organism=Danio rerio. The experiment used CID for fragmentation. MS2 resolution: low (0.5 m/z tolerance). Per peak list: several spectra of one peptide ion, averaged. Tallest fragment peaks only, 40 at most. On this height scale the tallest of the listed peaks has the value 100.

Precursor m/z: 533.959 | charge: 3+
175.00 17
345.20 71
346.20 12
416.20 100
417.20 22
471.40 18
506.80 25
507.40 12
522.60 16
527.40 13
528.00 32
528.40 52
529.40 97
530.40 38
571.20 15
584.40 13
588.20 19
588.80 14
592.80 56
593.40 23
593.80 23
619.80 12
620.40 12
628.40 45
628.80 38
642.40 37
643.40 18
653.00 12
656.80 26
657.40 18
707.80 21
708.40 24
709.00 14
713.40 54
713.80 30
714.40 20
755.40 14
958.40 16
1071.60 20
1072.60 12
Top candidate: NAMSALAANNLLAGLR - 99%
Elemental formula: C67H118N22O21S | Calculated monoisotopic mass: 1598.8563 Da | Intensity explained: 68%
Fragment assignments: 175.00 -> y1 | 345.20 -> y3 | 416.20 -> y4 | 529.40 -> y5 | 642.40 -> y6 | 471.40 -> y9²⁺ | 506.80 -> y10²⁺ | 707.80 -> y14²⁺ | 588.20 -> b6 | 958.40 -> b10 | 1071.60 -> b11 | 592.80 -> b12²⁺ | 628.40 -> b13²⁺ | 656.80 -> b14²⁺ | 713.40 -> b15²⁺ | 571.20 -> b6-NH3 | 527.40 -> b11-H2O²⁺ | 528.00 -> precursor-H2O³⁺ | 417.20 -> y4 13C | 530.40 -> y5 13C | 643.40 -> y6 13C | 1072.60 -> b11 13C